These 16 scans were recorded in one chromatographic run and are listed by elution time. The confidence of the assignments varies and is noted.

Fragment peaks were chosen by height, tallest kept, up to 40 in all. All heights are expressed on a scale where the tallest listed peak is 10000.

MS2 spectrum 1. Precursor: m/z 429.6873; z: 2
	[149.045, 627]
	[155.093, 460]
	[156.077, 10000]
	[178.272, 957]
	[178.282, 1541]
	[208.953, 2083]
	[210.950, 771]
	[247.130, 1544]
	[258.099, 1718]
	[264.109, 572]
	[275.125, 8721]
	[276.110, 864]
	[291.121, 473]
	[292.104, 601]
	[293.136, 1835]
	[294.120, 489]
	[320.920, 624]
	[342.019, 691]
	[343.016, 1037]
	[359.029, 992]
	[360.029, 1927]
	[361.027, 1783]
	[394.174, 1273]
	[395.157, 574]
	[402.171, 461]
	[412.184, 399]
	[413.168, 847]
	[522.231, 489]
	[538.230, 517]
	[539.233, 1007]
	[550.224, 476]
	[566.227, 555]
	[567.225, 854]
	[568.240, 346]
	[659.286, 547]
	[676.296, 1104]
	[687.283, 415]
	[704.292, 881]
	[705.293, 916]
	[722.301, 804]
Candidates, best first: unassigned
Precursor neutral mass: 857.360 Da

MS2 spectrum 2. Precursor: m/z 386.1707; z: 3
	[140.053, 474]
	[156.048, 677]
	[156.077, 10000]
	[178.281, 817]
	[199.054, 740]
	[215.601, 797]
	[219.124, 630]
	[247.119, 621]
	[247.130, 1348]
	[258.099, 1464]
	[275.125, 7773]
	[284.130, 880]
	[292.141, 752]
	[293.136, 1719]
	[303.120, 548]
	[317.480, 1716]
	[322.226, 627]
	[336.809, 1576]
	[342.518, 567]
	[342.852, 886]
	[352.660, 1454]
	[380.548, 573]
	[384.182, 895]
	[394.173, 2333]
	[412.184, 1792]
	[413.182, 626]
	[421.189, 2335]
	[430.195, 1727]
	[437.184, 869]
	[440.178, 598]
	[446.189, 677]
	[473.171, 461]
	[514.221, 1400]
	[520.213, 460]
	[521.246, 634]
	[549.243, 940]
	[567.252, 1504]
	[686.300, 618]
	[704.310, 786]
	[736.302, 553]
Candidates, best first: no peptide assigned
Precursor neutral mass: 1155.490 Da

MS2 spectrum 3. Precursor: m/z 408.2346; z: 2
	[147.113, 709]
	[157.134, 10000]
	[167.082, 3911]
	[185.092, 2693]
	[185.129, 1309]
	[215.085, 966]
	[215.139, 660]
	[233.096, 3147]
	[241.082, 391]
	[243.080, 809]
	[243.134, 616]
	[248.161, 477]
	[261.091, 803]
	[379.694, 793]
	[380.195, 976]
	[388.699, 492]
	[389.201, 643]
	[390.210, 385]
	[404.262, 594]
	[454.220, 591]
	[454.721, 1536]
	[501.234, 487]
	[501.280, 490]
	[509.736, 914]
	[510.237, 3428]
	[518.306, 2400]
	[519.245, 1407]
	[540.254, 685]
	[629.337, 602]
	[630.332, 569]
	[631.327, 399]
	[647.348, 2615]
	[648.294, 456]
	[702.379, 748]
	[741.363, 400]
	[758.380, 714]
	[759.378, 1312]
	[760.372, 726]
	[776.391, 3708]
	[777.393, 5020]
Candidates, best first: no peptide assigned
Precursor neutral mass: 814.455 Da

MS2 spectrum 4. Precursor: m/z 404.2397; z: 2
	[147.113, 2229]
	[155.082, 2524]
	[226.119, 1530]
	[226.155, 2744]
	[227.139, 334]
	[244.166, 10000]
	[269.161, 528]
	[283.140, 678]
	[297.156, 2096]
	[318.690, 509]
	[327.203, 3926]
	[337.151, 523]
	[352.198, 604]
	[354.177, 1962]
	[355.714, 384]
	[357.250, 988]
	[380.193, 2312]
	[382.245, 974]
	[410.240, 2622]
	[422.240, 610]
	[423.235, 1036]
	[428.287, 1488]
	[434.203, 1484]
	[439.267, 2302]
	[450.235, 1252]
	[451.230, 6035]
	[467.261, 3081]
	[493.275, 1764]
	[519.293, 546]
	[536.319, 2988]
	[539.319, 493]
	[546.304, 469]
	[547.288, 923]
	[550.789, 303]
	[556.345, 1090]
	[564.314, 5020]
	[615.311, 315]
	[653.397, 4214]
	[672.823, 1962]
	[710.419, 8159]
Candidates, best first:
1. PGPQALPK (90%)
Precursor error: -0.2 ppm; Precursor neutral mass: 806.465 Da
Ions assigned:
y1 147.113
y2 244.166
y3 357.250
y4 428.287
y5 556.345
y6 653.397
y6(2+) 327.203
y7 710.419
y7(2+) 355.714
b2 155.082
b4 380.193
b5 451.230
b6 564.314
y2-H2O 226.155
y2-NH3 227.139
y5-NH3 539.319
y6-NH3(2+) 318.690
b5-NH3 434.203
b6-H2O 546.304
b6-NH3 547.288
a4 352.198
a5 423.235
a6 536.319
internal-PQ 226.119
internal-GPQ 283.140
internal-PQA 297.156
internal-GPQA 354.177
internal-PQAL 410.240

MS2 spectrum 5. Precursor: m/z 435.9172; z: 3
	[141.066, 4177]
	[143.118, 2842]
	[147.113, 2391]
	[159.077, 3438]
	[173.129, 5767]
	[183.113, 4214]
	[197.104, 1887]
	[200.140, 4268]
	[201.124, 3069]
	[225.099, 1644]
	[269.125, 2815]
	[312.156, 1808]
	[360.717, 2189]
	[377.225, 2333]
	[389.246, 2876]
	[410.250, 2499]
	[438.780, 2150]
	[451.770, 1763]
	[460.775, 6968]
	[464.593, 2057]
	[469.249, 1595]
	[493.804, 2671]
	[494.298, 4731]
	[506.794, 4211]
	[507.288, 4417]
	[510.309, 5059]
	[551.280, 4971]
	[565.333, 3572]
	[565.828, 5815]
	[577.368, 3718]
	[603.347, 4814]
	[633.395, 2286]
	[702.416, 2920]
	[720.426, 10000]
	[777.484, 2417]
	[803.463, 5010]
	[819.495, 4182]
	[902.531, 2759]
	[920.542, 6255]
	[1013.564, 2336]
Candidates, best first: no reliable match
Precursor neutral mass: 1304.730 Da

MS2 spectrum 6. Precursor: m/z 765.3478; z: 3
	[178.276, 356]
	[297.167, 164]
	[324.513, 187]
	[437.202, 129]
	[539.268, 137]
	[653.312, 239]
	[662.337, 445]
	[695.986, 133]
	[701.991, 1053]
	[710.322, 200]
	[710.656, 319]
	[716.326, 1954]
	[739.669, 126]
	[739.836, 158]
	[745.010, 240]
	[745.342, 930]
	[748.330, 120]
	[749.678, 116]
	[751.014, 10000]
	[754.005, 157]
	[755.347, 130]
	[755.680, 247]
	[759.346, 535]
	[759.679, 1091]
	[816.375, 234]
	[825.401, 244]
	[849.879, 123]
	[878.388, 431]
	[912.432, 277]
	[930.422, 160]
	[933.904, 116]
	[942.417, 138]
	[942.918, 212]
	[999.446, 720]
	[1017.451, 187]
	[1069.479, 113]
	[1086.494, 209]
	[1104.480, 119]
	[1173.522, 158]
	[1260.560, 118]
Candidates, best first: no confident match
Precursor neutral mass: 2293.022 Da

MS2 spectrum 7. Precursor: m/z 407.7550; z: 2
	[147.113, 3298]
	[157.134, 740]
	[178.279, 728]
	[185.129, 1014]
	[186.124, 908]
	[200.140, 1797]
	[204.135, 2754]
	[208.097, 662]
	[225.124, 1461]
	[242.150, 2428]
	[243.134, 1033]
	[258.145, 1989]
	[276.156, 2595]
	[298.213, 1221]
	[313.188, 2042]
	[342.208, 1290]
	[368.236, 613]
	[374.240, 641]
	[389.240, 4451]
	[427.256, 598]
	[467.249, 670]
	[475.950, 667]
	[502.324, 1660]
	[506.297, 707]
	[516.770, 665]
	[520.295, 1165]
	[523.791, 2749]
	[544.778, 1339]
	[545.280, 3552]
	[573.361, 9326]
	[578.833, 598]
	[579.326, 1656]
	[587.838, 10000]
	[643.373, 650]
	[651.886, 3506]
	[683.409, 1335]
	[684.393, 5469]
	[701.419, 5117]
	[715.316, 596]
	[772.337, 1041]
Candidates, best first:
1. IQAILEK (90%)
2. LQALLEK (5%)
Precursor error: -0.7 ppm; Precursor neutral mass: 813.495 Da
Ions assigned for the first candidate:
y1 147.113
y2 276.156
y3 389.240
y4 502.324
y5 573.361
y6 701.419
b2 242.150
b3 313.188
y2-H2O 258.145
y6-H2O 683.409
y6-NH3 684.393
y6-H2O(2+) 342.208
b2-NH3 225.124
internal-AI-CO 157.134
internal-AI 185.129
internal-LE 243.134
internal-AIL 298.213
internal-AILE 427.256

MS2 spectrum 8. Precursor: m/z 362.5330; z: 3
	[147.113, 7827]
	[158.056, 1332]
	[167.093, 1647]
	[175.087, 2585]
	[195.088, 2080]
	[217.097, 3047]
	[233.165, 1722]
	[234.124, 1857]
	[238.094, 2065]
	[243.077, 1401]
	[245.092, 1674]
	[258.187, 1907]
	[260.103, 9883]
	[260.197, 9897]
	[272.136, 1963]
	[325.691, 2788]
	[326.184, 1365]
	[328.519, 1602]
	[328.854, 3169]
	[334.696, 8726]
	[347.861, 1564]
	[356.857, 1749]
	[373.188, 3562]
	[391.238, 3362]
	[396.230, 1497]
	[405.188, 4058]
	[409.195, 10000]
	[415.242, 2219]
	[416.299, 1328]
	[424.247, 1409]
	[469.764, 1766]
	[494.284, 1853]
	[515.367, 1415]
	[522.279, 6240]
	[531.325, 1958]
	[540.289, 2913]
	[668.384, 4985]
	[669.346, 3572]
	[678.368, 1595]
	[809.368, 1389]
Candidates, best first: unknown
Precursor neutral mass: 1084.577 Da

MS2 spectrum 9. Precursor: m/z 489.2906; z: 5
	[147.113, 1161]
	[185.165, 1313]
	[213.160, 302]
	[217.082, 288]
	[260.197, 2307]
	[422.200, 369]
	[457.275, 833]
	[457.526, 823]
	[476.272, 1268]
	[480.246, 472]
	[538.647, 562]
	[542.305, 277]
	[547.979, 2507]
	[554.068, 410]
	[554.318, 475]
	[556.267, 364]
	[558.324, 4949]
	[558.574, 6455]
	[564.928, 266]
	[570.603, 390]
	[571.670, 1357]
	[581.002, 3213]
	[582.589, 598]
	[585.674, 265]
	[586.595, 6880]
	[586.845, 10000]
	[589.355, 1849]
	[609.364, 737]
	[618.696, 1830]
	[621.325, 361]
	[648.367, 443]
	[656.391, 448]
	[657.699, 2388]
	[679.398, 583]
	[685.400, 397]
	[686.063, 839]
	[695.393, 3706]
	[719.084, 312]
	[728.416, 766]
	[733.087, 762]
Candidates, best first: unknown
Precursor neutral mass: 2441.417 Da

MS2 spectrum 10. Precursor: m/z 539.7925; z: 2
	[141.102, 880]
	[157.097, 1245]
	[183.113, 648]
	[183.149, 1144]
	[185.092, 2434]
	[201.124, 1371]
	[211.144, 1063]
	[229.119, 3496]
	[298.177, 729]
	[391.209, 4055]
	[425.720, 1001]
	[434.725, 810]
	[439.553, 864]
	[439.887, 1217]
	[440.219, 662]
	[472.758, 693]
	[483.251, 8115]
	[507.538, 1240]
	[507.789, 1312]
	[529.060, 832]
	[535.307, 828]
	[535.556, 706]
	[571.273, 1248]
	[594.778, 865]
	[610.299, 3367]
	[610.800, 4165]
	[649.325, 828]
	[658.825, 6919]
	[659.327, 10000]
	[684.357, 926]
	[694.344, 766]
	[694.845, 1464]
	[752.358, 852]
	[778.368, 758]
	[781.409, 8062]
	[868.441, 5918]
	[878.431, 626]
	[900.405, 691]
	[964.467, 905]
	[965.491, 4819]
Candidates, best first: no reliable match
Precursor neutral mass: 1077.570 Da

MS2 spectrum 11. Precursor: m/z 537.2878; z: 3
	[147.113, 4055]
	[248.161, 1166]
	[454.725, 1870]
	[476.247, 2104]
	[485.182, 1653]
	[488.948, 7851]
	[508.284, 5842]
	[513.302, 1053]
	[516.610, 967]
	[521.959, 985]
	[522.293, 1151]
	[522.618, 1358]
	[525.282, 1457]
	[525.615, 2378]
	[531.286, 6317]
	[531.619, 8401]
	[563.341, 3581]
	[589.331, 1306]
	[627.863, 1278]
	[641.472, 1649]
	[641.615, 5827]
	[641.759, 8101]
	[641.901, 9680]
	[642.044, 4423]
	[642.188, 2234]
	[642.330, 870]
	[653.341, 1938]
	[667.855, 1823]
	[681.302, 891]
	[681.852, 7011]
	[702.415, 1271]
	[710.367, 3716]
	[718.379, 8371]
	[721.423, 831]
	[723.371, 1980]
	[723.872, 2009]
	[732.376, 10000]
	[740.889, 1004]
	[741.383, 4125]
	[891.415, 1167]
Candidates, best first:
1. M(ox)FVQLWSLLMPTK (45%)
2. something else (55%)
Precursor neutral mass: 1608.842 Da
Ions assigned:
y1 147.113
y2 248.161
y4 476.247
y5 589.331
y6 702.415
b7-NH3 891.415
prec-H2O(3+) 531.286
prec-NH3(3+) 531.619

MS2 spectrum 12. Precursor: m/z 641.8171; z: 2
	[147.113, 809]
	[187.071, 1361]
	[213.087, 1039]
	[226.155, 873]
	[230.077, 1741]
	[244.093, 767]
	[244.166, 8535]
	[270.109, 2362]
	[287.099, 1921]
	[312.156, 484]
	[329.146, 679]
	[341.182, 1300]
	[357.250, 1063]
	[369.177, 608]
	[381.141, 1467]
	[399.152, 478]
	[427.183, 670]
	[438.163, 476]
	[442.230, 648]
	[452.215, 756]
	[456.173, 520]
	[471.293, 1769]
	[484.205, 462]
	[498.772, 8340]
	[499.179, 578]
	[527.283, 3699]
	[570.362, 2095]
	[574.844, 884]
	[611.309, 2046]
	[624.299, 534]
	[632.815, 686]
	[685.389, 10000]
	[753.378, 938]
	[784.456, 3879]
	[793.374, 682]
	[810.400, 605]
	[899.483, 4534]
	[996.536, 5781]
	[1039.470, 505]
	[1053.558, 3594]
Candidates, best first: unidentified
Precursor neutral mass: 1281.620 Da

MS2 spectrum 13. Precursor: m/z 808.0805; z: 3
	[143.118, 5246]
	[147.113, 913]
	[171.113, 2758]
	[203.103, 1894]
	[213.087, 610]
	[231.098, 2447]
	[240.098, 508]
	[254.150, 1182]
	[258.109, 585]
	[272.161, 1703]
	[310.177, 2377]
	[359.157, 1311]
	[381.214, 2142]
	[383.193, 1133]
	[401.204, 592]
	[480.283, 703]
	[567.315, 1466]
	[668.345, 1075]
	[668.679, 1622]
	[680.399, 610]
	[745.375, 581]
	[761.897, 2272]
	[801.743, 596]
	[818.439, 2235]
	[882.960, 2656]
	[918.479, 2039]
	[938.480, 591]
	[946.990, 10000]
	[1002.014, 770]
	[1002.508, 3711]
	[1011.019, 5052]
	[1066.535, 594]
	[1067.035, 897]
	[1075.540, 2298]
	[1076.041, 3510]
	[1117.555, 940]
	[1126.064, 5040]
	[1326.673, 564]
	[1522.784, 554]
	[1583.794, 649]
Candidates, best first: unassigned
Precursor neutral mass: 2421.220 Da
Some peaks fit a peptide that may have been co-isolated: AVTEQGAELSNEERNLLSVAYK (3+, m/z 807.75): y1 147.113, b2 171.113, b3 272.161, y2 310.177, y3 381.214, b4 401.204, y4 480.283, y5 567.315, y6 680.399, y13 1522.784

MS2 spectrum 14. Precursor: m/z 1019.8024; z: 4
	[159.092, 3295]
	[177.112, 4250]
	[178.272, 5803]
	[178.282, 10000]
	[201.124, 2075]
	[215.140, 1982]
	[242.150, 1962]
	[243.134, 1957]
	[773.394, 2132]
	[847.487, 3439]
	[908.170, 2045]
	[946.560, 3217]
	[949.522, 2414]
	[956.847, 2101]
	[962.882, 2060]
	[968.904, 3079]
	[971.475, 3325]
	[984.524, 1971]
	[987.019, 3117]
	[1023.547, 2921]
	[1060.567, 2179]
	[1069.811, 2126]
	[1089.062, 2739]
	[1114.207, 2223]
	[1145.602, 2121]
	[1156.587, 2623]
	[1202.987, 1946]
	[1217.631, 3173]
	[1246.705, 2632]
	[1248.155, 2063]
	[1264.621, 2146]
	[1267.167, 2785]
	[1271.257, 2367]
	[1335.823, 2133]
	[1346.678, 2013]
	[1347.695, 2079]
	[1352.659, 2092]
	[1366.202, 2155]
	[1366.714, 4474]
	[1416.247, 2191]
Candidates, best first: unknown
Precursor neutral mass: 4075.180 Da

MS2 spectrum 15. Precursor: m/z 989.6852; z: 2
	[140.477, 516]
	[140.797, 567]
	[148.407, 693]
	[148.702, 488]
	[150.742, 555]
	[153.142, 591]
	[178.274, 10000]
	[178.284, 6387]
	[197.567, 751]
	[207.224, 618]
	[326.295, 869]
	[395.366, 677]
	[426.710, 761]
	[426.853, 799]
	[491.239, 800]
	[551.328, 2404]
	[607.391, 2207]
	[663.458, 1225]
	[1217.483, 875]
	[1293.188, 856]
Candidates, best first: unassigned
Precursor neutral mass: 1977.356 Da

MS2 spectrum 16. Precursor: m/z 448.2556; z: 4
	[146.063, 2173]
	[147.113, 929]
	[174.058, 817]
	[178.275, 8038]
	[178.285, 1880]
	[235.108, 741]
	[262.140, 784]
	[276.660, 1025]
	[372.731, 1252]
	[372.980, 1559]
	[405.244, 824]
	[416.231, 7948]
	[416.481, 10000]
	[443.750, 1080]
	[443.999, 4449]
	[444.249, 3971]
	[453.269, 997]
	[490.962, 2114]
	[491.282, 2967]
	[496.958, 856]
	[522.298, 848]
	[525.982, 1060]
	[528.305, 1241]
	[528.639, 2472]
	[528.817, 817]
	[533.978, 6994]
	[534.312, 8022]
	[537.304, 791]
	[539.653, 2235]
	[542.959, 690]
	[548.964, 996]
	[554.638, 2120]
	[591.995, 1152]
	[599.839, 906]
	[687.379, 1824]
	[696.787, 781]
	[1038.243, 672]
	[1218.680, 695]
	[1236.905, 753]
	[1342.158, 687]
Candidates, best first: no reliable match
Precursor neutral mass: 1788.993 Da

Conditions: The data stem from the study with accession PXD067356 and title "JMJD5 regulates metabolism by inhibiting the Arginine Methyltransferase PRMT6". Species in the dataset: Homo sapiens and Mus musculus. The sample: genotype: JMJD5 catalytically dead mutant. The protease here was trypsin. Instrument: Orbitrap Fusion Lumos, HCD.